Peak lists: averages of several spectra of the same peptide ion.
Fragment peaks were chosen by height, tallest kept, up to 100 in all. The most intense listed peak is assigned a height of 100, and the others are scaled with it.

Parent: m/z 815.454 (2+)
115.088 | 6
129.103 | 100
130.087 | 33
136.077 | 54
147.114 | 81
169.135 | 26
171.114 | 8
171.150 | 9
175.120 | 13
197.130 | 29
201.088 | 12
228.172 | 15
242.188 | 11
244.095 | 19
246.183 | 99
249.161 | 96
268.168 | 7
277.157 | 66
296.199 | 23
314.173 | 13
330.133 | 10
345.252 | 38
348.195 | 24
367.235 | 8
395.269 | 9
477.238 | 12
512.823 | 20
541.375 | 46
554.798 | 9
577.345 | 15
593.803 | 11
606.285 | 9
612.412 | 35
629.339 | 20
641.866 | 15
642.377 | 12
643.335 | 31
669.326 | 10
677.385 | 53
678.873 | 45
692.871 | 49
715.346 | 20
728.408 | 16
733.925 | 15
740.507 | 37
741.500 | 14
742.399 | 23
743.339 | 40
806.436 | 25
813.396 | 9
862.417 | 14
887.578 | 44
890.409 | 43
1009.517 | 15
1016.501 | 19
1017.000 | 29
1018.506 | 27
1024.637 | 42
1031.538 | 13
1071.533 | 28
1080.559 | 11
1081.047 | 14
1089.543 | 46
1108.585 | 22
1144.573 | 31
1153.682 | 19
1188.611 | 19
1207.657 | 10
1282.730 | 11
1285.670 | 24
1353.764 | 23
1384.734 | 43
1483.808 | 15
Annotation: y1 147.11 | y2 246.18 | y3 345.25 | y5 541.38 | y6 612.41 | y7 740.51 | y8 887.58 | y9 1024.64 | y9++ 512.82 | y10 1153.68 | y10++ 577.35 | y11 1282.73 | y11++ 641.87 | y12 1353.76 | y12++ 677.39 | y13++ 733.93 | b2 277.16 | b3 348.20 | b4 477.24 | b5 606.29 | b6 743.34 | b7 890.41 | b8 1018.51 | b9 1089.54 | b10++ 593.80 | b11 1285.67 | b11++ 643.34 | b12 1384.73 | b12++ 692.87 | b13 1483.81 | b13++ 742.40 | y1-H2O 129.10 | y1-NH3 130.09 | y2-H2O 228.17 | b9-H2O 1071.53 | a2 249.16 | a6 715.35 | a7 862.42 | internal PV-CO 169.14 | internal PV 197.13 | internal AE 201.09 | internal APV 268.17 | internal PVV 296.20 | internal LAE 314.17 | internal AEE 330.13 | internal APVV 367.24 | internal PVVV 395.27 | immonium Y 136.08 | y11++ M+1 642.38 | y7 M+1 741.50
Assignment: YLAEEHFKAPVVVK, confident, 99%
Modified residues: none | Chemical formula: C78H120N18O20 | Theoretical neutral mass: 1628.8926 Da | Organism: Escherichia coli

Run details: The specimen is from Escherichia coli. For these spectra the fragmentation method was HCD.